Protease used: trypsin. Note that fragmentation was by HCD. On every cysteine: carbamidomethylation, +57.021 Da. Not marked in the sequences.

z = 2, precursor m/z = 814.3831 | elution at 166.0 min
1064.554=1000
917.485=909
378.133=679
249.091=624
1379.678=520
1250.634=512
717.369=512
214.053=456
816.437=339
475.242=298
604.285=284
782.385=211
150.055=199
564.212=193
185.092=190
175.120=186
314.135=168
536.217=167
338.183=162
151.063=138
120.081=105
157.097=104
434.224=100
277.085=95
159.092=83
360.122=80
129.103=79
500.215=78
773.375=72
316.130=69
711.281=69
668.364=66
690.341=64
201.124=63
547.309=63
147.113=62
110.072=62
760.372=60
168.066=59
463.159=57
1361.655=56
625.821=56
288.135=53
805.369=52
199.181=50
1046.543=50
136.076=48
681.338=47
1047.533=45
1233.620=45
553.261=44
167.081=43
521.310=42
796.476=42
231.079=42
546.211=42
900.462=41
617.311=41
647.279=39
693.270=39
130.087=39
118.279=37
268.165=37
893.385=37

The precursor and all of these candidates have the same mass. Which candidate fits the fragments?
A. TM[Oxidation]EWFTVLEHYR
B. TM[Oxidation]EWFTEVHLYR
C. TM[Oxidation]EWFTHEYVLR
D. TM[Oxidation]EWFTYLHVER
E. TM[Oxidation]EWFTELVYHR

The answer is TM[Oxidation]EWFTVLEHYR, option A.

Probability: 0.99
Peak annotations:
* 175.12 = y1 +R
* 338.18 = y2 +Y
* 475.24 = y3 +H
* 604.29 = y4 +E
* 717.37 = y5 +L
* 816.44 = y6 +V
* 917.49 = y7 +T
* 1064.55 = y8 +F
* 1250.63 = y9 +W
* 625.82 = y9^2+
* 1379.68 = y10 +E
* 690.34 = y10^2+
* 249.09 = b2 +TM[Oxidation]
* 378.13 = b3 +E
* 564.21 = b4 +W
* 711.28 = b5 +F
* 900.46 = y7-17
* 1046.54 = y8-18
* 1047.53 = y8-17
* 617.31 = y9-17^2+
* 1361.66 = y10-18
* 681.34 = y10-18^2+
* 185.09 = b2-64
* 231.08 = b2-18
* 314.14 = b3-64
* 360.12 = b3-18
* 500.22 = b4-64
* 647.28 = b5-64
* 693.27 = b5-18
* 893.39 = b7-18
* 536.22 = a4
* 782.39 = precursor-64^2+
* 201.12 = TV internal
* 277.09 = M[Oxidation]E internal
* 288.14 = EW-28 internal
* 316.13 = EW internal
* 110.07 = imm H
* 120.08 = imm F
* 136.08 = imm Y
* 159.09 = imm W